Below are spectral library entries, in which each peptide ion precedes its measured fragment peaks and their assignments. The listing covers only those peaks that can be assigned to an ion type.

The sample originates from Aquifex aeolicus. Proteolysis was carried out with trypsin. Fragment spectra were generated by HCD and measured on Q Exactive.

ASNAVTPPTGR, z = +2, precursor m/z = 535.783
158.092 5 y1-NH3
159.076 4 b2
171.113 3 internal AV
175.119 4 y1
186.087 6 internal NA
201.123 2 internal VT
202.082 3 internal SN
255.109 7 b3-H2O
264.151 6 y5 2+
273.119 29 b3
285.154 5 internal NAV
316.161 12 y3-NH3
326.144 4 b4-H2O
344.157 34 b4
372.189 4 internal SNAV
415.228 5 a5
425.214 2 b5-H2O
426.197 3 b5-NH3
430.240 8 y4
443.222 5 b5
510.268 5 y5-NH3
527.294 78 y5
544.272 2 b6
610.327 2 y6-H2O
611.316 2 y6-NH3
628.341 100 y6
709.403 3 y7-H2O
727.410 53 y7
798.445 17 y8
912.486 5 y9
Certainty: 99%

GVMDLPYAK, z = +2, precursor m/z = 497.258
157.097 32 b2
200.139 6 y2-H2O
201.123 70 y2-NH3
218.150 20 y2
219.079 5 internal MD-CO
229.118 14 internal DL
233.127 11 internal PY-CO
247.074 23 internal MD
261.123 13 internal PY
326.172 5 internal DLP
332.160 21 internal PYA
360.158 7 internal MDL
381.212 7 y3
457.212 4 internal MDLP
460.258 5 y4-H2O
478.266 100 y4
488.255 5 parent-H2O 2+
591.350 47 y5
706.374 74 y6
837.416 68 y7
Certainty: 99%

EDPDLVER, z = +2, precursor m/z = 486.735
175.119 33 y1
185.093 12 internal DP-CO
185.166 8 internal LV-CO
201.123 9 internal DL-CO
213.087 47 internal DP
213.160 5 internal LV
217.082 13 a2
227.066 20 b2-H2O
229.118 5 internal DL
245.077 14 b2
304.161 23 y2
326.171 7 internal PDL
355.697 8 y6-H2O 2+
364.701 100 y6 2+
403.230 41 y3
439.148 12 b4-H2O
516.314 56 y4
631.342 69 y5
728.393 79 y6
Certainty: 99%

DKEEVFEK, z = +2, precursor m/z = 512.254
201.123 9 internal EV-CO
226.118 46 b2-H2O
229.118 8 internal EV
244.129 12 b2
258.145 17 y2-H2O
259.091 6 internal EE
276.156 22 y2
277.119 7 internal FE
340.153 10 internal EEV-H2O
355.160 8 b3-H2O
358.160 10 internal EEV
373.173 18 b3
423.223 39 y3
454.740 28 y7 2+
503.251 26 parent-H2O 2+
503.746 31 parent-NH3 2+
522.295 21 y4
601.281 15 b5
633.328 11 y5-H2O
651.339 29 y5
748.358 11 b6
762.368 14 y6-H2O
780.377 100 y6
877.398 16 b7
Certainty: 99%

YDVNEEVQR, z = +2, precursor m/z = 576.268
175.119 24 y1
214.118 4 internal VN
244.093 4 internal NE
251.102 37 a2
279.098 65 b2
286.151 6 y2-NH3
303.177 13 y2
378.168 6 b3
402.245 17 y3
531.290 34 y4
642.326 5 y5-H2O
660.334 40 y5
774.374 100 y6
856.413 6 y7-NH3
873.443 58 y7
971.452 7 y8-NH3
988.471 45 y8
Certainty: 99%